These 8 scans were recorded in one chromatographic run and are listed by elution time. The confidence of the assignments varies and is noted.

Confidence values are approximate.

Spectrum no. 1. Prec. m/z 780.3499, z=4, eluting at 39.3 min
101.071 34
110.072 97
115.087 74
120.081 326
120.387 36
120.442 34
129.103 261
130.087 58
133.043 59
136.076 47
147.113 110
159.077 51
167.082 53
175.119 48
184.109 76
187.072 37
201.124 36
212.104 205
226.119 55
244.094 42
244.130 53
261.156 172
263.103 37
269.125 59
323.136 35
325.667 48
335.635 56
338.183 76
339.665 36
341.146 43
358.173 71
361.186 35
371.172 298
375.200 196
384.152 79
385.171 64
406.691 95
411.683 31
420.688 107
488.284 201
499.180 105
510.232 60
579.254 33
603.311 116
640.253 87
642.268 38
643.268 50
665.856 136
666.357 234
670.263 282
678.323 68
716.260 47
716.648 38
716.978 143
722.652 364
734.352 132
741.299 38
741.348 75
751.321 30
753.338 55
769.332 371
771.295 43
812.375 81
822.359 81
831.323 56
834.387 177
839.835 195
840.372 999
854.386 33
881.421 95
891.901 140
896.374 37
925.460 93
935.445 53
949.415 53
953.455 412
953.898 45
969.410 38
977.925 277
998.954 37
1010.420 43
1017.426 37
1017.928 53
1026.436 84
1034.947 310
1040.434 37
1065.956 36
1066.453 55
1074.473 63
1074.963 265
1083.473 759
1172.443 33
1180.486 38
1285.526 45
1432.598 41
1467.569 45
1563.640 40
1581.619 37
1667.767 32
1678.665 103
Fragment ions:
147.11,y1 +K
261.16,y2 +N
375.20,y3 +N
488.28,y4 +I
603.31,y5 +D
734.35,y6 +M
881.42,y7 +F
741.35,y12++
1667.77,y14 +GE
834.39,y14++
891.90,y15++ +D
949.42,y16++ +D
977.93,y17++ +G
1034.95,y18++ +N
1083.47,y19++ +P
722.65,y19+++
201.12,b2 +SL
338.18,b3 +H
510.23,b5 +GD
670.26,b6 +C(+57.02)
335.64,b6++
769.33,b7 +V
385.17,b7++
840.37,b8 +A
420.69,b8++
953.46,b9 +L
129.10,y1-H2O
130.09,y1-NH3
244.13,y2-NH3
358.17,y3-NH3
969.41,y17-NH3++
1026.44,y18-NH3++
1074.47,y19-H2O++
1074.96,y19-NH3++
751.32,b7-H2O
822.36,b8-H2O
411.68,b8-H2O++
935.45,b9-H2O
642.27,a6
812.38,a8
925.46,a9
159.08,int. GE-CO
184.11,int. PN-CO
187.07,int. GE
212.10,int. PN
269.13,int. PNG
384.15,int. PNGD
499.18,int. PNGDD
110.07,Imm-H
120.08,Imm-F
133.04,Imm-C(cam)
Match: SLHGDC(+57.02)VALPNGDDGEC(+57.02)RGNLFMDINNK (confidence 0.99)

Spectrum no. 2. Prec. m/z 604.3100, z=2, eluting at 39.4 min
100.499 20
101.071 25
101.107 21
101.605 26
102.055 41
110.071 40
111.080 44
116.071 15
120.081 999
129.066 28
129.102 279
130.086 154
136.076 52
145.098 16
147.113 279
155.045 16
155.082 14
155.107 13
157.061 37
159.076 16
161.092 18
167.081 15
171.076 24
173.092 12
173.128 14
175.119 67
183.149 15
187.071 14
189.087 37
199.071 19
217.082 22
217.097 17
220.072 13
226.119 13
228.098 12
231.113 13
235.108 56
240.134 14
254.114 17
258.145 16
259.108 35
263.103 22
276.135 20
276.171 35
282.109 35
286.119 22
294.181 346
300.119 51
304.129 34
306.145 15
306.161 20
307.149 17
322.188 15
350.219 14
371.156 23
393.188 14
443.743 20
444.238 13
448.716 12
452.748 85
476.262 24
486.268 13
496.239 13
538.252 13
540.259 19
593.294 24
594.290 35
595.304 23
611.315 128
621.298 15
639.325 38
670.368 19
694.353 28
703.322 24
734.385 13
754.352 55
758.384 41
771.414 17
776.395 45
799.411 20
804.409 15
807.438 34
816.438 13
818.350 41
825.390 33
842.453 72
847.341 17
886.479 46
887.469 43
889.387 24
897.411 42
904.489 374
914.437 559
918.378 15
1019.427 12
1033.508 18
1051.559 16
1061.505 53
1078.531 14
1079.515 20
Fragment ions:
147.11,y1 +K
294.18,y2 +F
538.25,y4 +ED
694.35,y5 +R
807.44,y6 +I
904.49,y7 +P
452.75,y7++
1051.56,y8 +F
157.06,b1 +(+27.99)-Q
304.13,b2 +F
670.37,b5 +PIR
799.41,b6 +E
914.44,b7 +D
1061.51,b8 +F
129.10,y1-H2O
130.09,y1-NH3
276.17,y2-H2O
886.48,y7-H2O
887.47,y7-NH3
443.74,y7-H2O++
444.24,y7-NH3++
286.12,b2-H2O
897.41,b7-NH3
448.72,b7-H2O++
129.07,a1
276.14,a2
771.41,a6
1033.51,a8
595.30,p-H2O++
235.11,int. DF-CO
263.10,int. DF
611.32,int. PIRED
758.38,int. PIREDF
101.07,Imm-Q
101.11,Imm-K
102.06,Imm-E
120.08,Imm-F
Match: (+27.99)-QFPIREDFK (confidence 0.90)

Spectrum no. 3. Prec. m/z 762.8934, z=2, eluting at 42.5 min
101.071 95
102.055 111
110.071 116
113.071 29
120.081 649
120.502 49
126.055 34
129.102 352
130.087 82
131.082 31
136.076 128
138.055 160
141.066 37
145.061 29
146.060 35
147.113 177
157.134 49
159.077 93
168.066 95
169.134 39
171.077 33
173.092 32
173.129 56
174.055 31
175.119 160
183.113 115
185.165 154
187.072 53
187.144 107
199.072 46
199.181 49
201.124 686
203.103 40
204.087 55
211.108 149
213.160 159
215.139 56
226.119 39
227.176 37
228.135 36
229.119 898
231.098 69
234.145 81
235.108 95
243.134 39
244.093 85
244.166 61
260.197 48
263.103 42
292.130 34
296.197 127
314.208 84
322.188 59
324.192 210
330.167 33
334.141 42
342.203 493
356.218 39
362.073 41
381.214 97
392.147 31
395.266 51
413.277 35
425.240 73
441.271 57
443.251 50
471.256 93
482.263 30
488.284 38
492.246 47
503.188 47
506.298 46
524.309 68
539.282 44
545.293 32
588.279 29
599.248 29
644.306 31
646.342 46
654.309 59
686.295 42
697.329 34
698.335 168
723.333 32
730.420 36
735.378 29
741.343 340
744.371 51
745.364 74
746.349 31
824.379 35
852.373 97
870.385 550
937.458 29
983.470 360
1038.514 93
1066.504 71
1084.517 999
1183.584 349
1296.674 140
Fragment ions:
147.11,y1 +K
234.15,y2 +S
381.21,y3 +F
482.26,y4 +T
539.28,y5 +G
654.31,y6 +S(+27.99)
741.34,y7 +S
870.39,y8 +E
983.47,y9 +I
1084.52,y10 +T
1183.58,y11 +V
1296.67,y12 +L
229.12,b2 +EV
342.20,b3 +L
441.27,b4 +V
129.10,y1-H2O
130.09,y1-NH3
723.33,y7-H2O
852.37,y8-H2O
1066.50,y10-H2O
211.11,b2-H2O
324.19,b3-H2O
524.31,b5-H2O
102.06,a1
201.12,a2
314.21,a3
413.28,a4
131.08,int. GT-CO
141.07,int. GT-H2O
159.08,int. GT
185.17,int. VL-CO
187.14,int. TI-CO
213.16,int. VL
215.14,int. TI
235.11,int. FS
243.13,int. IE
330.17,int. IES
443.25,int. VTIE
120.08,Imm-F
Match: EVLVTIESS(+27.99)GTFSK (confidence 0.85); alternatively something unlisted (confidence 0.15)

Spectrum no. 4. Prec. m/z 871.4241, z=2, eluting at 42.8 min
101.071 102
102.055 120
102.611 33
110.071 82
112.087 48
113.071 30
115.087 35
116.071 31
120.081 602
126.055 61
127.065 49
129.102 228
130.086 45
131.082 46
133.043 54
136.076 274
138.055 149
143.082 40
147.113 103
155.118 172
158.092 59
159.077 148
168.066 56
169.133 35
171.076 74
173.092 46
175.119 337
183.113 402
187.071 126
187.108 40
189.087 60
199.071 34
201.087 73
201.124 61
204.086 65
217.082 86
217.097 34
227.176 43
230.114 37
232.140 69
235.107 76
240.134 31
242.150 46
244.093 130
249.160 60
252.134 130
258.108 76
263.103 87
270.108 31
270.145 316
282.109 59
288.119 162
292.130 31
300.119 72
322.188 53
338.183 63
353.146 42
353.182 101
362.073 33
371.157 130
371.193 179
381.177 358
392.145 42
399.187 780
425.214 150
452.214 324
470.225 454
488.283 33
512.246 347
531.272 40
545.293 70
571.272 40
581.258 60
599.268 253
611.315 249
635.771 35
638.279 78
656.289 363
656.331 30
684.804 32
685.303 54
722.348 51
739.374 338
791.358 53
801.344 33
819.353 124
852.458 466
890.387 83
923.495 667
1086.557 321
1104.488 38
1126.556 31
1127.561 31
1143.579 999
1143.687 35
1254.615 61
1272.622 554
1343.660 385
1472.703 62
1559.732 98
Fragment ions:
175.12,y1 +R
338.18,y2 +Y
425.21,y3 +S
512.25,y4 +S
611.32,y5 +V
739.37,y6 +Q
852.46,y7 +L
923.50,y8 +A
1086.56,y9 +Y
1143.58,y10 +G
1272.62,y11 +E
1343.66,y12 +A
1472.70,y13 +E
1559.73,y14 +S
183.11,b2 +(+26.02)-VG
270.15,b3 +S
399.19,b4 +E
470.23,b5 +A
599.27,b6 +E
656.29,b7 +G
819.35,b8 +Y
890.39,b9 +A
158.09,y1-NH3
722.35,y6-NH3
1126.56,y10-NH3
1254.62,y11-H2O
252.13,b3-H2O
381.18,b4-H2O
452.21,b5-H2O
581.26,b6-H2O
638.28,b7-H2O
801.34,b8-H2O
155.12,a2
242.15,a3
371.19,a4
571.27,a6
791.36,a8
159.08,int. EG-CO
173.09,int. EA-CO
187.07,int. EG
187.11,int. VS
189.09,int. SE-CO
199.07,int. SE-H2O
201.09,int. EA
217.08,int. SE
235.11,int. YA
258.11,int. AEG
270.11,int. SEA-H2O
288.12,int. SEA
292.13,int. GYA
101.07,Imm-Q
102.06,Imm-E
112.09,Imm-R-NH3
136.08,Imm-Y
1127.56,y10-NH3 13C
Match: (+26.02)-VGSEAEGYALQVSSYR (confidence 0.85); alternatively something unlisted (confidence 0.15)

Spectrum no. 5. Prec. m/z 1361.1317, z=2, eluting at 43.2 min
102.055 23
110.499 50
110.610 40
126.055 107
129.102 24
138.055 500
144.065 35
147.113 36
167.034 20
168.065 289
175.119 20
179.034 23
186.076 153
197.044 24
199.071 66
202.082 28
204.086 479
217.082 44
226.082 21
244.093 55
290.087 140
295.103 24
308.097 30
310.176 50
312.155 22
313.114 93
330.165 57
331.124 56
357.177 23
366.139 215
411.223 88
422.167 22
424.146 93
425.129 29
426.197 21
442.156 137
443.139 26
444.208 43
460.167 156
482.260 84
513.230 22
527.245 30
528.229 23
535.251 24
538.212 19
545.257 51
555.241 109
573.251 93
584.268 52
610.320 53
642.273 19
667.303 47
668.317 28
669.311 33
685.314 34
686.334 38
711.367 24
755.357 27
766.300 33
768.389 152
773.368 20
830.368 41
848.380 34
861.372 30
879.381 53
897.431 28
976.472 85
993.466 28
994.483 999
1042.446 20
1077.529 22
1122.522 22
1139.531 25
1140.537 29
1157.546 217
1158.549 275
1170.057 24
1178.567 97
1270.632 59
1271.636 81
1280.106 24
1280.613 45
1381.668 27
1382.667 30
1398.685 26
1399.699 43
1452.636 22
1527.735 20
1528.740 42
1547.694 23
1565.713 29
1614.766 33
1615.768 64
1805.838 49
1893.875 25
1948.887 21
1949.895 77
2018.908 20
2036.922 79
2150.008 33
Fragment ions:
147.11,y1 +K
310.18,y2 +Y
411.22,y3 +T
482.26,y4 +A
610.32,y5 +Q
711.37,y6 +T
768.39,y7 +G
897.43,y8 +E
994.48,y9 +P
1157.55,y10 +Y
1270.63,y11 +L
1398.69,y12 +Q
1527.74,y13 +E
1614.77,y14 +S
1948.89,y17 +GSW(+3.99)
244.09,b2 +EN
331.12,b3 +S
460.17,b4 +E
573.25,b5 +I
686.33,b6 +L
773.37,b7 +S
129.10,y1-H2O
976.47,y9-H2O
1139.53,y10-H2O
1381.67,y12-NH3
2018.91,y18-NH3
226.08,b2-H2O
313.11,b3-H2O
442.16,b4-H2O
443.14,b4-NH3
555.24,b5-H2O
669.31,b6-NH3
755.36,b7-H2O
1547.69,b14-NH3
102.06,a1
545.26,a5
199.07,int. SE-H2O
202.08,int. NS
217.08,int. SE
312.16,int. SEI-H2O
330.17,int. SEI
422.17,int. SGSW(+3.99)
444.21,int. NSEI
513.23,int. PEGTQ
584.27,int. PEGTQA
1140.54,y10-H2O 13C
1158.55,y10 13C
1271.64,y11 13C
1382.67,y12-NH3 13C
1399.70,y12 13C
1615.77,y14 13C
Match: ENSEILSGSW(+3.99)SEQLYPEGTQATYK (confidence 0.85); alternatively something unlisted (confidence 0.15)

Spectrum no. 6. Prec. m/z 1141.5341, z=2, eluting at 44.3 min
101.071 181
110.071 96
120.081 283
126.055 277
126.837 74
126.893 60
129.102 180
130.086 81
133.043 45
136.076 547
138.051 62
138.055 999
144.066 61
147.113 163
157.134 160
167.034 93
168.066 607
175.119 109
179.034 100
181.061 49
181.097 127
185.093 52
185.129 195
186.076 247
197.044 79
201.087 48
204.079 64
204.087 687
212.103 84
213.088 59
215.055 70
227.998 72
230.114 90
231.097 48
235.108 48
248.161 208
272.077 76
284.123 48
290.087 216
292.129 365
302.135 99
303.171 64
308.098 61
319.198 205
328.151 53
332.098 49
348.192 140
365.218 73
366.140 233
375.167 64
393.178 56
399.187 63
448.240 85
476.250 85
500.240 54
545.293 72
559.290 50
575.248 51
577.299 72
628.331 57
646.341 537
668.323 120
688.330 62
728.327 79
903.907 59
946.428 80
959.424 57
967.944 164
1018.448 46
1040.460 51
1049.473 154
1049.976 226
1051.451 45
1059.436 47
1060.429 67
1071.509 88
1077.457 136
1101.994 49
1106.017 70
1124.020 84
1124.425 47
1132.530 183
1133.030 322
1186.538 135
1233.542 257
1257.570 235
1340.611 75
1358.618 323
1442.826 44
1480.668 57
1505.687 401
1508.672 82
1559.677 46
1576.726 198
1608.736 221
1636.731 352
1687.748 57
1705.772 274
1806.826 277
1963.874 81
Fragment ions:
147.11,y1 +K
248.16,y2 +T
319.20,y3 +A
448.24,y4 +E
646.34,y6 +PT
1186.54,y10
1257.57,y11 +A
1358.62,y12 +T
1505.69,y13 +F
1576.73,y14 +A
1705.77,y15 +E
1806.83,y16 +T
903.91,y16++
967.94,y17++ +Q
1049.47,y18++ +Y
1106.02,y19++ +L
185.13,b2 +AL
348.19,b3 +Y
476.25,b4 +Q
577.30,b5 +T
1233.54,b11
1508.67,b13 +FQ
1636.73,b14 +Q
1963.87,b17 +PTE
129.10,y1-H2O
130.09,y1-NH3
628.33,y6-H2O
1340.61,y12-H2O
1687.75,y15-H2O
959.42,y17-NH3++
1040.46,y18-H2O++
559.29,b5-H2O
688.33,b6-H2O
157.13,a2
1480.67,a13
1608.74,a14
1132.53,p-H2O++
1133.03,p-NH3++
201.09,int. EA
212.10,int. QT-H2O
213.09,int. TE-H2O
230.11,int. QT
231.10,int. TE
284.12,int. TEA-H2O
292.13,int. YQ
302.14,int. TEA
328.15,int. PTE
375.17,int. YQT-H2O
393.18,int. YQT
399.19,int. PTEA
500.24,int. PTEAT
101.07,Imm-Q
120.08,Imm-F
136.08,Imm-Y
1049.98,y18++ 13C
Match: ALYQTEAFTADFQQPTEATK with a sodium ion in place of a proton (+21.982 Da) (unlocalised) (confidence 0.90)

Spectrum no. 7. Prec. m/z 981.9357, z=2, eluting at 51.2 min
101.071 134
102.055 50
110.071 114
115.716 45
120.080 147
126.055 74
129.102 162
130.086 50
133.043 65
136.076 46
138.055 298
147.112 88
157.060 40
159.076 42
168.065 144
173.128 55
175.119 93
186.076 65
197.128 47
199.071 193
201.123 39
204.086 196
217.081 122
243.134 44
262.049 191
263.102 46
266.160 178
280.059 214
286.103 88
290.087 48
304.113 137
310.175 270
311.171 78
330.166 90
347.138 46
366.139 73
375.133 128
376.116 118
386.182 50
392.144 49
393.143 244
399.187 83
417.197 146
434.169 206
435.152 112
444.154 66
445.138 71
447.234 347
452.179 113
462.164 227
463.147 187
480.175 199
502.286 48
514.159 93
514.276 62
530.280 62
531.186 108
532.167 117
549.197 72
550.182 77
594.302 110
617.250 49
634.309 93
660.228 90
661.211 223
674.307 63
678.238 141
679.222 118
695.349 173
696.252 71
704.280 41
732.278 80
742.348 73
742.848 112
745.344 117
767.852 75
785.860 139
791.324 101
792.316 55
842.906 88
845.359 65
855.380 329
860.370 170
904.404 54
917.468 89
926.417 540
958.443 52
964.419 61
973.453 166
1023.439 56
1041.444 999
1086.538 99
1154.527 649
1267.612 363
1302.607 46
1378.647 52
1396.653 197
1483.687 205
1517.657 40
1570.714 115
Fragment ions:
310.18,y2 +KY
447.23,y3 +H
594.30,y4 +F
695.35,y5 +T
855.38,y6 +C(+57.02)
926.42,y7 +A
1041.44,y8 +D
1154.53,y9 +L
1267.61,y10 +L
634.31,y10++
1396.65,y11 +E
1483.69,y12 +S
742.35,y12++
1570.71,y13 +S
785.86,y13++
280.06,b2 +QC(+47.98)
393.14,b3 +L
480.18,b4 +S
696.25,b6 +SE
1023.44,y8-H2O
1378.65,y11-H2O
262.05,b2-H2O
375.13,b3-H2O
376.12,b3-NH3
462.16,b4-H2O
463.15,b4-NH3
549.20,b5-H2O
550.18,b5-NH3
678.24,b6-H2O
679.22,b6-NH3
791.32,b7-H2O
904.40,b8-H2O
101.07,a1
452.18,a4
173.13,int. LS-CO
199.07,int. SE-H2O
201.12,int. LS
217.08,int. SE
243.13,int. EL
266.16,int. HK
286.10,int. SSE-H2O
304.11,int. SSE
330.17,int. SEL
386.18,int. TFH
417.20,int. LSSE
514.28,int. TFHK
102.06,Imm-E
110.07,Imm-H
120.08,Imm-F
133.04,Imm-C(cam)
136.08,Imm-Y
742.85,y12++ 13C
Match: QC(+47.98)LSSELLDAC(+57.02)TFHKY (confidence 0.90)

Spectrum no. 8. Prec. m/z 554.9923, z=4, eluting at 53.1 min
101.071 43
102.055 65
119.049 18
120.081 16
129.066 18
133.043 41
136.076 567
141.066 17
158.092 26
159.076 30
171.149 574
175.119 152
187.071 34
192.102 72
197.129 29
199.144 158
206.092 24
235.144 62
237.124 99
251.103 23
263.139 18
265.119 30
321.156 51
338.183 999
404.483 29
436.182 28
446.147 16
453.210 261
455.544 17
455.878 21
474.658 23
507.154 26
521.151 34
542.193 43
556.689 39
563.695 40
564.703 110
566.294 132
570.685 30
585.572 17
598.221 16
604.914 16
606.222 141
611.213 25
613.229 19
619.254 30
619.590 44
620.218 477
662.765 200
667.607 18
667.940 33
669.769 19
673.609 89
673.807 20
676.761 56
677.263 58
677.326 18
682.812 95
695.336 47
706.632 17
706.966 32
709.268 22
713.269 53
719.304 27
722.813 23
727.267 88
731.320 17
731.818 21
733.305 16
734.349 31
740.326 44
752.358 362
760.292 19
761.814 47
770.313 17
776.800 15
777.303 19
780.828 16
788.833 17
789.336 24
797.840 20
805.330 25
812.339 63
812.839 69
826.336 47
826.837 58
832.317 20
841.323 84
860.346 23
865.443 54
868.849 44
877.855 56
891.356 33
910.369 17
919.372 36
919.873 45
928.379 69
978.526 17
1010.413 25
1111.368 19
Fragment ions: no assignments
Match: no reliable match

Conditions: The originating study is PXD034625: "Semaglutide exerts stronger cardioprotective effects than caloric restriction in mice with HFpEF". Sample: Mus musculus. Sample details: material: blood plasma. For digestion, trypsin was used. MS2 fragmentation method: HCD.